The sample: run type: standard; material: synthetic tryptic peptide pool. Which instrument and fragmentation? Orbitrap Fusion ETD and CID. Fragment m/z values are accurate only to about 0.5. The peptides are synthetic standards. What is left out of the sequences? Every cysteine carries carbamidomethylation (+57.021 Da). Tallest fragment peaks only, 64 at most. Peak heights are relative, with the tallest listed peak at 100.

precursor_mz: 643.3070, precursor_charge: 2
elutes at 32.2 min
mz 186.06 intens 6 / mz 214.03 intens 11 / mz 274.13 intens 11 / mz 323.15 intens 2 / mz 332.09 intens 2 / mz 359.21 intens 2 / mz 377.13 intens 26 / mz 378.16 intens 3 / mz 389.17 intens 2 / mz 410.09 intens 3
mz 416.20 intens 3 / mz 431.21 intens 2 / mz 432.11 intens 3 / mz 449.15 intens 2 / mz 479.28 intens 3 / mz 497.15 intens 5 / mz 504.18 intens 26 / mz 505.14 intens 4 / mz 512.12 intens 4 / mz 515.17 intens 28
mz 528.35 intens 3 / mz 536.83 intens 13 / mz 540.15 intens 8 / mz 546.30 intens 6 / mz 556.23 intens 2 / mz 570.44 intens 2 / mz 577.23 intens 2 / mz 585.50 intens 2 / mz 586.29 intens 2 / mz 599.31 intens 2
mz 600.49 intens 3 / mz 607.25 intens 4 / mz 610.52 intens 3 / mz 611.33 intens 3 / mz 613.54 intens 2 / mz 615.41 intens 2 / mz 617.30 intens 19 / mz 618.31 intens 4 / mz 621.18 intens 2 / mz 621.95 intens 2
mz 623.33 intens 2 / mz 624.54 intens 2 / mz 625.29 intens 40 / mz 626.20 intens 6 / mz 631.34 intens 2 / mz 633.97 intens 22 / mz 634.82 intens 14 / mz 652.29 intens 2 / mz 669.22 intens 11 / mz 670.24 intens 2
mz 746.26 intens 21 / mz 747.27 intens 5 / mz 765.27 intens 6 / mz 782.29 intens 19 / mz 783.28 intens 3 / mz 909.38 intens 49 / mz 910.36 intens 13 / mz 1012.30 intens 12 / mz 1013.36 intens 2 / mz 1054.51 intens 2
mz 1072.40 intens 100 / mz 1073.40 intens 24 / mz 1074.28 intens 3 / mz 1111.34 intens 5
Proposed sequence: NVYYELN[+0.9840]DVR
Confidence: 98%
Modifications: deamidation on N7 | Monoisotopic mass: 1284.5986 Da | Precursor error: +0.6 ppm | Intensity explained: 69% | Measured neutral mass: 1284.599 Da
Ion assignments:
- y8, 1072.40
- y7, 909.38
- y4, 504.18
- b3, 377.13
- y8 isotope, 1073.40
- y6, 746.26
- y5, 617.30
- b6, 782.29
- y7 isotope, 910.36
- y8^2+, 536.83
- b8, 1012.30
- b5, 669.22
- b2, 214.03
- y2, 274.13
- b4, 540.15
- b6-17, 765.27
- a2, 186.06
- y6 isotope, 747.27
- b9, 1111.34
- y5 isotope, 618.31
- y4 isotope, 505.14
- a4, 512.12
- b6 isotope, 783.28
- b3 isotope, 378.16
- b8 isotope, 1013.36
- b5-17, 652.29
- y5-18, 599.31
- y9^2+, 586.29
- y8-18, 1054.51
- y3, 389.17
- b5 isotope, 670.24